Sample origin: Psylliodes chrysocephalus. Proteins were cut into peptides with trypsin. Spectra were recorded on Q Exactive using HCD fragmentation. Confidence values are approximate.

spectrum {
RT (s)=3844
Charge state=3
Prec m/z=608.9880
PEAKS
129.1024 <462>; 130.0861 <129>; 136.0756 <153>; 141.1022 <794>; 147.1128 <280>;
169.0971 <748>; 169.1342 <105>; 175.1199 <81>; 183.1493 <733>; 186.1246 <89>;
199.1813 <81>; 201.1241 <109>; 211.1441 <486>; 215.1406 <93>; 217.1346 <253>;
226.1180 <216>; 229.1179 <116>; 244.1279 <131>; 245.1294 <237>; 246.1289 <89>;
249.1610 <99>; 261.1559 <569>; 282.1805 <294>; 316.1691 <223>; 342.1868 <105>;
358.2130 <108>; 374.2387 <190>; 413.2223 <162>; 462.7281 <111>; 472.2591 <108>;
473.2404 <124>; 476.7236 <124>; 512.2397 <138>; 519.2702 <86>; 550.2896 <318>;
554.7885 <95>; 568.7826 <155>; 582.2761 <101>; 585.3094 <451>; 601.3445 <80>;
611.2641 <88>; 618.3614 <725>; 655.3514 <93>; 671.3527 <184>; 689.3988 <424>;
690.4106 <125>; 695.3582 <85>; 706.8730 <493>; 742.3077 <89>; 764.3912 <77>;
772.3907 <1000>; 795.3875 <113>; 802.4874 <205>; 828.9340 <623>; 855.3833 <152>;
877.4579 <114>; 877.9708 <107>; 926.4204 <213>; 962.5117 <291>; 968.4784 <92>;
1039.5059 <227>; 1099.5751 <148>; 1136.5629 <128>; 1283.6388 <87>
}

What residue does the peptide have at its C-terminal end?
Lysine, written K.

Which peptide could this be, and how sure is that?
APLMALEHC[Carbamidomethyl]IAPFLNK, probability 99%

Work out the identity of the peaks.
147.1128 y1
261.1559 y2
374.2387 y3
618.3614 y5
689.3988 y6
802.4874 y7
962.5117 y8
1099.5751 y9
550.2896 y9++
671.3527 y11++
706.8730 y12++
772.3907 y13++
828.9340 y14++
877.4579 y15++
585.3094 y15+++
169.0971 b2
282.1805 b3
413.2223 b4
512.2397 b9++
1136.5629 b10
568.7826 b10++
129.1024 y1-H2O
130.0861 y1-NH3
244.1279 y2-NH3
141.1022 a2
183.1493 int PL-CO
211.1441 int PL
217.1346 int PF-CO
245.1294 int PF
316.1691 int LMA
342.1868 int PLM
358.2130 int PFL
472.2591 int PFLN
655.3514 int PLMALE